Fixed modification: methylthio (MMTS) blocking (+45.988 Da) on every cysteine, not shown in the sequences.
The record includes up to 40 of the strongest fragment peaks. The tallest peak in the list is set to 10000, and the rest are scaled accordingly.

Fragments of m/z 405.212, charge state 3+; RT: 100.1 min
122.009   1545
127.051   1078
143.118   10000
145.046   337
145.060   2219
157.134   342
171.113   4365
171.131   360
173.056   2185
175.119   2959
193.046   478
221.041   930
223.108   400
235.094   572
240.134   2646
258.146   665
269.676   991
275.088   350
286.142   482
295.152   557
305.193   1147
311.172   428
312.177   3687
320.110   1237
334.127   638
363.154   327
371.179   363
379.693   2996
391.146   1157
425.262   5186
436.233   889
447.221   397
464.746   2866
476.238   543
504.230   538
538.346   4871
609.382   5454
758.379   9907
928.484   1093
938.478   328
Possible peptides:
1. DGLGLCALIHR: 99%
Formula: C51H88N16O14S2 | Share of listed intensity explained: 87% | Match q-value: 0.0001 | Protein's organism: Rattus norvegicus
Labelled peaks: 175.12 y1 | 312.18 y2 | 425.26 y3 | 538.35 y4 | 269.68 y4^2+ | 609.38 y5 | 305.19 y5^2+ | 758.38 y6 | 379.69 y6^2+ | 436.23 y7^2+ | 928.48 y8 | 464.75 y8^2+ | 173.06 b2 | 286.14 b3 | 295.15 y2-NH3 | 371.18 y6-NH3^2+ | 145.06 a2 | 258.15 a3 | 143.12 int. GL-CO | 171.11 int. GL | 193.05 int. CA-CO | 221.04 int. CA | 320.11 int. GLC | 334.13 int. LCA | 391.15 int. GLCA

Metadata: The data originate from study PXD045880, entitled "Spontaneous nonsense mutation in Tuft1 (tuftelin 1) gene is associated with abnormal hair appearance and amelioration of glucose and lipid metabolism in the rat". Taxonomy: Rattus norvegicus. The protein sample was treated with trypsin for digestion. These are HCD spectra acquired on Orbitrap Exploris 480.